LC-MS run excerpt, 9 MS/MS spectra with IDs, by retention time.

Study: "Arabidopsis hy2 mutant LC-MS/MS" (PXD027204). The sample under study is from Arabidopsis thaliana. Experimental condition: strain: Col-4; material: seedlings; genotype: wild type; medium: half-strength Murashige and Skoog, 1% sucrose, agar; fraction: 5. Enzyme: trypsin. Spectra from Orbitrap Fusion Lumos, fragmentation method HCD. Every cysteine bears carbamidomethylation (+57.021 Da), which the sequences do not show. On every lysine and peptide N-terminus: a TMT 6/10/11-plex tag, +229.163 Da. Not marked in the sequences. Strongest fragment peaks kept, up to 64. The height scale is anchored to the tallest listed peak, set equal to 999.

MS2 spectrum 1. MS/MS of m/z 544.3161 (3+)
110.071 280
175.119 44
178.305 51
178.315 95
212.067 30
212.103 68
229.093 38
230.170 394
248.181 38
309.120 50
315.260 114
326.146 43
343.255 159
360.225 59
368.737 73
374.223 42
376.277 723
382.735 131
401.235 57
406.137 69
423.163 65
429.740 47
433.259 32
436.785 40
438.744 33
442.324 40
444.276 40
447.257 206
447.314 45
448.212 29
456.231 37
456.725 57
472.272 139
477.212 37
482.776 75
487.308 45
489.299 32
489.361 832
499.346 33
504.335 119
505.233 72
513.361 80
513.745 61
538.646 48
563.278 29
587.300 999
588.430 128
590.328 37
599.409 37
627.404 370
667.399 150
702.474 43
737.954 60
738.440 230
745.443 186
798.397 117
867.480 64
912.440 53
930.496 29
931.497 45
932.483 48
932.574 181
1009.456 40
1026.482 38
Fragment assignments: y1 +K (376.277) | y2 +Q (504.335) | y3 +Y (667.399) | y4 +A (738.440) | y5 +E (867.480) | b1 +I (343.255) | b2 +V (442.324) | b3 +A (513.361) | b4 +N (627.404) | b5++ +H (382.735) | b6++ +E (447.257) | b7++ +A (482.776) | y2-NH3 (487.308) | b5-NH3++ (374.223) | b6-NH3++ (438.744) | a1 (315.260) | a4 (599.409) | precursor-NH3+++ (538.646) | imm(H) (110.071) | tag ion (230.170)
Best hit: IVANHEAYQK (prob. 99%)

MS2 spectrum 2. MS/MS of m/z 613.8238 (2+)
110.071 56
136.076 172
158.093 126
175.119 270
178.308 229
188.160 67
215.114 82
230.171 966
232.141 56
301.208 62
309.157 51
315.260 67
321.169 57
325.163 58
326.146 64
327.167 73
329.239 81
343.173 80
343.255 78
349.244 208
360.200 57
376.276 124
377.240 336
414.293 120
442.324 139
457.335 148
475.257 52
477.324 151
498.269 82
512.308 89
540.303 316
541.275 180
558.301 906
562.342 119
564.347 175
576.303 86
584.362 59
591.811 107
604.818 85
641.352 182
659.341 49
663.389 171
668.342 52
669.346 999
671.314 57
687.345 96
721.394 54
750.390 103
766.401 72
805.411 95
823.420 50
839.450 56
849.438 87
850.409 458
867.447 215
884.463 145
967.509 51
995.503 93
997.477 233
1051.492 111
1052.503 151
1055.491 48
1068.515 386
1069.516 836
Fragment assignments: y1 +R (175.119) | y2 +G (232.141) | y3 +Q (360.200) | y5 +PT (558.301) | y6 +E (687.345) | y7 +Y (850.409) | b1 +F (377.240) | b2 +Y (540.303) | b3 +E (669.346) | b4 +P (766.401) | b5 +T (867.447) | b6 +Q (995.503) | y1-NH3 (158.093) | y2-NH3 (215.114) | y3-NH3 (343.173) | y5-NH3 (541.275) | b5-H2O (849.438) | a1 (349.244) | a2 (512.308) | a3 (641.352) | a5 (839.450) | a6 (967.509) | precursor-H2O++ (604.818) | internal PTQ-H2O (309.157) | internal PTQ (327.167) | imm(Y) (136.076) | tag ion (230.171)
Best hit: FYEPTQGR (prob. 99%)

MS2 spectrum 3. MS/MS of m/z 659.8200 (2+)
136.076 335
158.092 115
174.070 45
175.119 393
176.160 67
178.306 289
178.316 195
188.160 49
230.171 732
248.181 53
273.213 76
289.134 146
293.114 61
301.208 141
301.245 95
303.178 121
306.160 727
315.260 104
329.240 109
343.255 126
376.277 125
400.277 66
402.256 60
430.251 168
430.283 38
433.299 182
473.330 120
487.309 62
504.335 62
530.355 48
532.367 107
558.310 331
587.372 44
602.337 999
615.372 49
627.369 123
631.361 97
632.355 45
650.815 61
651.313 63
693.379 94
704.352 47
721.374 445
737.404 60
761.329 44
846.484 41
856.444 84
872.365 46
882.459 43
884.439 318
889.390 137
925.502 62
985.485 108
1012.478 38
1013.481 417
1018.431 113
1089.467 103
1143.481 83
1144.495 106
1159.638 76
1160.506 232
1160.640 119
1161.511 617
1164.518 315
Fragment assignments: y1 +R (175.119) | y2 +M (306.160) | y5 +YYE (761.329) | y6 +Q (889.390) | y7 +E (1018.431) | b1 +A (301.208) | b2 +E (430.251) | b3 +Q (558.310) | b4 +Y (721.374) | b5 +Y (884.439) | b6 +E (1013.481) | y1-NH3 (158.092) | y2-NH3 (289.134) | y6-NH3 (872.365) | b4-NH3 (704.352) | a1 (273.213) | a2 (402.256) | a4 (693.379) | a5 (856.444) | a6 (985.485) | precursor-H2O++ (650.815) | precursor-NH3++ (651.313) | internal YE (293.114) | imm(Y) (136.076) | tag ion (230.171)
Best hit: AEQYYEMR (prob. 99%)

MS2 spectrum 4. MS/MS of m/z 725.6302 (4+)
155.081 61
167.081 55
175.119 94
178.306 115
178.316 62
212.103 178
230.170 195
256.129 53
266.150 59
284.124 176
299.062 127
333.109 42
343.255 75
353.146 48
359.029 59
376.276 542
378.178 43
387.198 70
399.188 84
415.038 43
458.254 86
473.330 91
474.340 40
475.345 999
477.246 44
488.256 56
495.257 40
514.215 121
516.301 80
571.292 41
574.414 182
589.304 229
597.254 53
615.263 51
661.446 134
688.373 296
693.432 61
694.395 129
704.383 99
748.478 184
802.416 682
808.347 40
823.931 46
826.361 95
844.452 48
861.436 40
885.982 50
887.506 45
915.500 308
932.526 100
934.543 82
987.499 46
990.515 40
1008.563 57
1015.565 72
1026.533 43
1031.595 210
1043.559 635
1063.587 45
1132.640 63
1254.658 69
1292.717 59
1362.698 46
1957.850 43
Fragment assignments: y1 +K (376.276) | y2 +V (475.345) | y3 +V (574.414) | y4 +S (661.446) | y5 +S (748.478) | y7 +GE (934.543) | y8 +P (1031.595) | y8++ (516.301) | y9 +T (1132.640) | y11 +DD (1362.698) | b2 +EE (488.256) | b3 +T (589.304) | b4 +V (688.373) | b5 +N (802.416) | b6 +L (915.500) | b7 +Q (1043.559) | b9 +PN (1254.658) | b3-H2O (571.292) | b7-NH3 (1026.533) | a6 (887.506) | a7 (1015.565) | internal PG (155.081) | internal PN (212.103) | internal TPG (256.129) | internal PGE (284.124) | internal PSVD (399.188) | internal PNPSV (495.257) | internal PSVDD (514.215) | internal PSVDDT (615.263) | tag ion (230.170)
Best hit: EETVNLQPNPSVDDTPGESSVVK (prob. 99%)

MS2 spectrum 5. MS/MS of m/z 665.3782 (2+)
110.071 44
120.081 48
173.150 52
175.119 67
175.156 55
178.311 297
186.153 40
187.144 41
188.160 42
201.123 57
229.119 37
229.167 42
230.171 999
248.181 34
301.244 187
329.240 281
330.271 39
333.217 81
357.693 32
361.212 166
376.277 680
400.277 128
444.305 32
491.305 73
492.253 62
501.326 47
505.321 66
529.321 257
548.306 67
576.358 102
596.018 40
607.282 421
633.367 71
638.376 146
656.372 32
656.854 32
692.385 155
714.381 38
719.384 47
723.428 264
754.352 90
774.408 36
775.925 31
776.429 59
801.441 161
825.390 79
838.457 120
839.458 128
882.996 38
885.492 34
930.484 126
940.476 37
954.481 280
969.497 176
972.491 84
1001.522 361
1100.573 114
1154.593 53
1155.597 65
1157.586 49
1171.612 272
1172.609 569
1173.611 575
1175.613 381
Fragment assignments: y1 +K (376.277) | y2 +D (491.305) | y3 +F (638.376) | y4 +Y (801.441) | y5 +E (930.484) | y6 +A (1001.522) | b1 +V (329.240) | b2 +A (400.277) | b3 +E (529.321) | b4 +Y (692.385) | b5 +F (839.458) | b6 +D (954.481) | y6-H2O++ (492.253) | a1 (301.244) | a3 (501.326) | precursor-H2O++ (656.372) | imm(F) (120.081) | tag ion (230.171)
Best hit: VAEYFDK (prob. 99%)
Apparently also in the isolation window: MMDFAEK, charge 2, m/z 665.35; its peaks: y2 (505.321) | y3 (576.358) | b3 (607.282) | y4 (723.428) | b4 (754.352) | b5 (825.390) | y5 (838.457) | y6 (969.497)

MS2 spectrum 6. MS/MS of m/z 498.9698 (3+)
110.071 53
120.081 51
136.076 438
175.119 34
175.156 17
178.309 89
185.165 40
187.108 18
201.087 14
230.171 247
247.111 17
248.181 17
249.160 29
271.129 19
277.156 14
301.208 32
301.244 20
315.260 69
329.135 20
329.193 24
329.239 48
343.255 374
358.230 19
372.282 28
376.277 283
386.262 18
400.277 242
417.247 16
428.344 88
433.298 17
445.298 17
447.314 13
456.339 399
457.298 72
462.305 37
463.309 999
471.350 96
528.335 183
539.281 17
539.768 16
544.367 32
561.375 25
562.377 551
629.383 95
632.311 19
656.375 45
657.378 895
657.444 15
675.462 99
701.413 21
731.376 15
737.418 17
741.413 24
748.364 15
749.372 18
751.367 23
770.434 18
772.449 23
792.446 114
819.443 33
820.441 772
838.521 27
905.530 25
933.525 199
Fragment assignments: y1 +K (376.277) | y2 +S (463.309) | y3 +V (562.377) | y4 +L (675.462) | y5 +Y (838.521) | b1 +I (343.255) | b2 +N (457.298) | b3 +A (528.335) | b4 +E (657.378) | b5 +Y (820.441) | b6 +L (933.525) | y2-H2O (445.298) | y3-H2O (544.367) | y4-H2O (657.444) | a1 (315.260) | a4 (629.383) | a5 (792.446) | a6 (905.530) | internal VS (187.108) | internal AE (201.087) | internal YL-CO (249.160) | internal YL (277.156) | imm(Y) (136.076) | tag ion (230.171)
Best hit: INAEYLVSK (prob. 99%)

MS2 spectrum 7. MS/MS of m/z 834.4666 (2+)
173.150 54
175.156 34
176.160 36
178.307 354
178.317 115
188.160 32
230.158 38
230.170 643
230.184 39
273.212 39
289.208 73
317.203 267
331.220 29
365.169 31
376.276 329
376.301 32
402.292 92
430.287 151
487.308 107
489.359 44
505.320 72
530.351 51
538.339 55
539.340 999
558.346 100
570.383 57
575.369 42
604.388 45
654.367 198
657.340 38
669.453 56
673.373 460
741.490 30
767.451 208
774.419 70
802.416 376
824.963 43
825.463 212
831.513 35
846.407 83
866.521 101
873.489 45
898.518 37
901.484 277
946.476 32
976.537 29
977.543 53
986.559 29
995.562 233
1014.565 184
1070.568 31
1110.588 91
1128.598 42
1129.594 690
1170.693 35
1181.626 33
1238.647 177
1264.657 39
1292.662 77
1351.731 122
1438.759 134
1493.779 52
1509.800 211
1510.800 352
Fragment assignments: y1 +K (376.276) | y2 +Y (539.340) | y3 +D (654.367) | y4 +L (767.451) | y5 +V (866.521) | y6 +E (995.562) | y7 +D (1110.588) | y8 +A (1181.626) | y9 +G (1238.647) | y10 +L (1351.731) | b1 +S (317.203) | b2 +L (430.287) | b3 +G (487.308) | b4 +A (558.346) | b5 +D (673.373) | b6 +E (802.416) | b7 +V (901.484) | b8 +L (1014.565) | b9 +D (1129.594) | b10 +Y (1292.662) | y6-H2O (977.543) | a1 (289.208) | a2 (402.292) | a4 (530.351) | a6 (774.419) | a7 (873.489) | a10 (1264.657) | precursor-H2O++ (825.463) | tag ion (230.170)
Best hit: SLGADEVLDYK (prob. 99%)

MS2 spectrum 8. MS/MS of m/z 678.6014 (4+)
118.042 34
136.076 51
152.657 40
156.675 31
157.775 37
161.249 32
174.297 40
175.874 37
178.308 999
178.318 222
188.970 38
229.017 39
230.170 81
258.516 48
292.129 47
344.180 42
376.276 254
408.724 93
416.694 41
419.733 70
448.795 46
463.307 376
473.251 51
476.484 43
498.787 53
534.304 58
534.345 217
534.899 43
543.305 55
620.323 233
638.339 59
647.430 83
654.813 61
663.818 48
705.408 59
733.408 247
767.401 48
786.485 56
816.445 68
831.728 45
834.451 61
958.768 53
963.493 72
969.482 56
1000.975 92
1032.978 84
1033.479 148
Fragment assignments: y1 +K (376.276) | y2 +S (463.307) | y3 +A (534.345) | y4 +L (647.430) | y11++ (767.401) | b4 (620.323) | b5 +L (733.408) | b6 +T (834.451) | b7 +E (963.493) | b16++ (1032.978) | b6-H2O (816.445) | a5 (705.408) | internal LTE (344.180) | tag ion (230.170) | b16++ iso1 (1033.479)
Best hit: FDAGLTESQM[Oxidation]IQHM[Oxidation]VDLASK (prob. 90%)

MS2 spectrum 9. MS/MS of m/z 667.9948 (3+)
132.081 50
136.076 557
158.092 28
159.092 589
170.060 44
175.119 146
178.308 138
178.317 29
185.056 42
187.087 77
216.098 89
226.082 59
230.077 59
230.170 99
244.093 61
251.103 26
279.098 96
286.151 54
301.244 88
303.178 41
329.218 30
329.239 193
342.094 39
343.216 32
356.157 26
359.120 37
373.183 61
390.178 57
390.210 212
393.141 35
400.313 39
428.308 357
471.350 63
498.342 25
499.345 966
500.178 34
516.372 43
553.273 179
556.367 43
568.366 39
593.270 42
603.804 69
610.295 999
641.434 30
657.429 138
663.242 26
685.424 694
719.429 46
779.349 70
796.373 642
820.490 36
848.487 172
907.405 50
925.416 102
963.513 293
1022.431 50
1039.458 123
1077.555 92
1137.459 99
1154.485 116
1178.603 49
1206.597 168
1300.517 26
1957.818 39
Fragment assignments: y1 +R (175.119) | y2 +Q (303.178) | y3 +S (390.210) | y4 +Y (553.273) | y5 +G (610.295) | y6 +W (796.373) | y7 +E (925.416) | y8 +N (1039.458) | y9 +D (1154.485) | b1 +V (329.239) | b2 +V (428.308) | b3 +A (499.345) | b4 +W (685.424) | b5 +Y (848.487) | b6 +D (963.513) | b7 +N (1077.555) | b8 +E (1206.597) | y1-NH3 (158.092) | y2-NH3 (286.151) | y3-NH3 (373.183) | y5-NH3 (593.270) | y6-NH3 (779.349) | y6-NH3++ (390.178) | y7-H2O (907.405) | y8-NH3 (1022.431) | y9-NH3 (1137.459) | y10-NH3 (1300.517) | a1 (301.244) | a2 (400.313) | a3 (471.350) | a4 (657.429) | a5 (820.490) | a8 (1178.603) | internal SQ (216.098) | internal NE-H2O (226.082) | internal DN (230.077) | internal NE (244.093) | internal YS (251.103) | internal YD (279.098) | internal DNE (359.120) | internal YDN (393.141) | imm(Y) (136.076) | imm(W) (159.092) | tag ion (230.170)
Best hit: VVAWYDNEWGYSQR (prob. 99%)